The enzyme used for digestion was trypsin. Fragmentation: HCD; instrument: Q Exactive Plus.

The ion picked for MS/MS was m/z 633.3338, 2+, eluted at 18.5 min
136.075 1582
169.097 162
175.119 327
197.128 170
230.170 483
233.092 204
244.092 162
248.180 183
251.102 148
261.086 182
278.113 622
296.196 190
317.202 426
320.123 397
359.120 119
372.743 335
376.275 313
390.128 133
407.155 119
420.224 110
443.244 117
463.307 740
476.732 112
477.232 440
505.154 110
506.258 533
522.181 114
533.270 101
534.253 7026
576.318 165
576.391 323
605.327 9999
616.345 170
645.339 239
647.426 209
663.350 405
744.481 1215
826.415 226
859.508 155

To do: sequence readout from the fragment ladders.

With a charge of 2+, the precursor at m/z 633.3338 amounts to 1264.653 Da as a neutral molecule.

y ions read from the C-terminal end; the starting point is water plus a proton (19.018):
y1 376.275: +357.257 = K(+229.16)
y2 463.307: +87.032 = S
y3 576.391: +113.084 = L/I
y4 647.426: +71.035 = A
y5 744.481: +97.055 = P
y6 859.508: +115.027 = D
Remainder from the last y ion to MH+: 406.15 = residues not identified by this step

Stepping through the b ions from the N-terminus, beginning from a proton (1.007):
b2 278.113: +277.106 = a gap, perhaps N + Y
b3 407.155: +129.042 = E
b4 522.181: +115.026 = D

From these steps alone: {277.106}EDPALSK(+229.16). L is written for L/I.

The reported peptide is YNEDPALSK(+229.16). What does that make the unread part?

YN accounts for the 277.106 gap (calc. 277.106).
Calculated mass 1264.650 Da; observed 1264.653 Da.

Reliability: confident
Ion assignments: {"immonium Y": 136.075, "y5": 744.481, "y2": 463.307, "b2": 278.113, "whole tag": 230.170, "y5++": 372.743, "y3": 576.391, "y1": 376.275, "y4": 647.426, "b2-NH3": 261.086, "y6": 859.508, "b3-NH3": 390.128, "internal NED": 359.120, "b3": 407.155, "b4": 522.181, "b4-NH3": 505.154}